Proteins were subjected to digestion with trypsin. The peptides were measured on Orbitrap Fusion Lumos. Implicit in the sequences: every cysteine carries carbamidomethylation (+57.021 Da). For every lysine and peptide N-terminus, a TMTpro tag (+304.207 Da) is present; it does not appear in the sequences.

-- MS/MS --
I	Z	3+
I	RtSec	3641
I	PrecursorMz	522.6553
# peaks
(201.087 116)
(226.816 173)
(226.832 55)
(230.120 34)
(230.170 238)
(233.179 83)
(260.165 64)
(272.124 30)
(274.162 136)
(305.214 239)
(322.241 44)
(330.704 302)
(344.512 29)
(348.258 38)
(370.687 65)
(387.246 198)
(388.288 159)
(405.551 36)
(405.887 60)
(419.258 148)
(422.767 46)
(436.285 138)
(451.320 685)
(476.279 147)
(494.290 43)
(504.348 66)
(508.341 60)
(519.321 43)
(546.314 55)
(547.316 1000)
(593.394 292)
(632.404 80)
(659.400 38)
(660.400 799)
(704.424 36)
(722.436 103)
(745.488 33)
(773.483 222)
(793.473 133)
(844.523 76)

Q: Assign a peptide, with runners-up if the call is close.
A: NQLLAEAAK - 99%

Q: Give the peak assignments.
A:
- 547.316: b2
- 660.400: b3
- 451.320: y1
- 593.394: y3
- 305.214: cleaved tag
- 773.483: b4
- 419.258: b1
- 793.473: y5
- 201.087: int AE
- 722.436: y4
- 632.404: a3
- 844.523: b5
- 504.348: y2-H2O
- 519.321: a2
- 704.424: y4-H2O
- 745.488: a4
- 272.124: int AEA

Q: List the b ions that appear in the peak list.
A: b1, b2, b3, b4 and b5.

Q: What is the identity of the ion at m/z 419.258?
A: The peak at m/z 419.258 comes from b1, that is, the first residue (N), charge 1+.